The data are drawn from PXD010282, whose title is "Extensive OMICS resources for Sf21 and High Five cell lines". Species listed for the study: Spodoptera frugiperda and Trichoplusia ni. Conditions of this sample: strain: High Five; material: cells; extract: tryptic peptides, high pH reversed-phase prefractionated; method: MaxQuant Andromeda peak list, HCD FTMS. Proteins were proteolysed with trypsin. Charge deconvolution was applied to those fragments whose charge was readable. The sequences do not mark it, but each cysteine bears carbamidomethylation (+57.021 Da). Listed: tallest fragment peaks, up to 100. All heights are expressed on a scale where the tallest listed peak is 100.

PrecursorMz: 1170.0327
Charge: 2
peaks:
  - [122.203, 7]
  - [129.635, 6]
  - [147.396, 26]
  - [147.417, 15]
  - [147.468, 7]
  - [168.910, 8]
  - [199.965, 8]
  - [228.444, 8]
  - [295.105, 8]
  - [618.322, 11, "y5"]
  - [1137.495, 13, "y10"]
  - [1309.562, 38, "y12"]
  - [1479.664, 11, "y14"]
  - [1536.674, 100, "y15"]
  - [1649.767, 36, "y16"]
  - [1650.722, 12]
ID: DNSPLYIGGIGN[Deamidated]DTSTDNELSR
Reliability: fairly confident, 90%
Other possibilities: n/a
Calculated monoisotopic mass: 2338.0561 Da
Mass error: -2.2 ppm
Share of listed intensity explained: 66%
Bond coverage: 6 of 21
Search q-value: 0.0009
Measured neutral mass: 2338.051 Da
Residues whose order the peaks leave open: D1-Y6, G9-I10, G11-N12, D13-D17, N18-R22